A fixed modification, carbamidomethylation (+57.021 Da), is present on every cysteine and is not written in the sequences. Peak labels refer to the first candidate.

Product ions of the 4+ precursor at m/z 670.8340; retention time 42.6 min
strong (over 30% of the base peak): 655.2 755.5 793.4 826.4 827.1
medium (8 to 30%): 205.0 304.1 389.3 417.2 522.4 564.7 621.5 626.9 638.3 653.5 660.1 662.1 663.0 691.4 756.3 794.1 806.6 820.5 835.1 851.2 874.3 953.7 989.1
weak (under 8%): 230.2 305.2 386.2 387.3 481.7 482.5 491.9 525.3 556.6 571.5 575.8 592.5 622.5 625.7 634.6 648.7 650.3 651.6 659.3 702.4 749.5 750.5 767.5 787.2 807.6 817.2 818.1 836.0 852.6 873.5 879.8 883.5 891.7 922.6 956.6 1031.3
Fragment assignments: 522.4 y4 | 621.5 y5 | 749.5 y6 | 806.6 y7 | 755.5 y20+++ | 793.4 y21+++ | 826.4 y22+++ | 205.0 b2 | 304.1 b3 | 417.2 b4 | 873.5 b16++ | 389.3 a4 | 750.5 y6 M+1
Peptide matches:
1. GM[Oxidation]VLCKPGSTTPHTDFEGQVYVLK (confident, 99%)
Modified residues: oxidation on M2; Elemental formula: C118H186N30O37S2; Calculated mass: 2679.3037 Da; Mass error: +1.2 ppm; Explained intensity: 42%; Bonds covered: 8 of 23; Source protein: Elongation factor Tu (tuf, U1G9Y4); Location: 293-316

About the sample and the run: The sample under study is from Cutibacterium granulosum DSM 20700. The enzyme used for digestion was trypsin. These are CID spectra acquired on Orbitrap Fusion Lumos. MS2 resolution: low (0.5 m/z tolerance).